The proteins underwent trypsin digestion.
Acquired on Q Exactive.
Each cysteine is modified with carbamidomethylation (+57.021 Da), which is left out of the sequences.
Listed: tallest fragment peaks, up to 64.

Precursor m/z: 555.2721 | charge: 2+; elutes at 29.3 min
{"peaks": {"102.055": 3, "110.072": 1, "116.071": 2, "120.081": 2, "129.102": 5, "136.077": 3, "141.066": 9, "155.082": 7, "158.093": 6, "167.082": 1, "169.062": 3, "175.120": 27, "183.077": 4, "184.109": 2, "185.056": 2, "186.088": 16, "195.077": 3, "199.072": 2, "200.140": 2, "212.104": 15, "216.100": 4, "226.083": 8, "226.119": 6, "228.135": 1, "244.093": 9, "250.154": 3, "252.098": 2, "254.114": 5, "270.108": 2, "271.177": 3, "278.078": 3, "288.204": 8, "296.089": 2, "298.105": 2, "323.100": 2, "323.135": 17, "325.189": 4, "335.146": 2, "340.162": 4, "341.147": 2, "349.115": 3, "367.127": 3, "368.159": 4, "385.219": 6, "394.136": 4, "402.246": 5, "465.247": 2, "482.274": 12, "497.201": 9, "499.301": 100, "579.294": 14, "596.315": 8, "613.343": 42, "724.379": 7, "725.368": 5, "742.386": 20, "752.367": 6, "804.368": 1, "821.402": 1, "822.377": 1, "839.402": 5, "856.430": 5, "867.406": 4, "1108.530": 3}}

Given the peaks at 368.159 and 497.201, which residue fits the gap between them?
The step is 129.042; glutamate (E) has residue mass 129.043 and matches it.

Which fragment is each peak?
175.120 (y1 +R); 288.204 (y2 +I); 402.246 (y3 +N); 499.301 (y4 +P); 613.343 (y5 +N); 742.386 (y6 +E); 856.430 (y7 +N); 183.077 (b2 +[Gln->pyro-Glu]-QA); 254.114 (b3 +A); 368.159 (b4 +N); 497.201 (b5 +E); 158.093 (y1-NH3); 271.177 (y2-NH3); 385.219 (y3-NH3); 482.274 (y4-NH3); 596.315 (y5-NH3); 724.379 (y6-H2O); 839.402 (y7-NH3); 155.082 (a2); 226.119 (a3); 340.162 (a4); 184.109 (int NP-CO); 186.088 (int AN); 200.140 (int NI-CO); 212.104 (int NP); 216.100 (int NE-CO); 226.083 (int NE-H2O); 228.135 (int NI); 244.093 (int NE); 323.135 (int ENP-H2O); 325.189 (int PNI); 341.147 (int ENP); 102.055 (Imm-E)

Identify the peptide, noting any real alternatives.
[Gln->pyro-Glu]-QAANENPNIR (prob. 0.99)

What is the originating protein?
Cyclohex-1-ene-1-carbonyl-CoA dehydrogenase (HMPREF9195_00088, A0AA87THK4, Treponema medium), residues 312 to 321.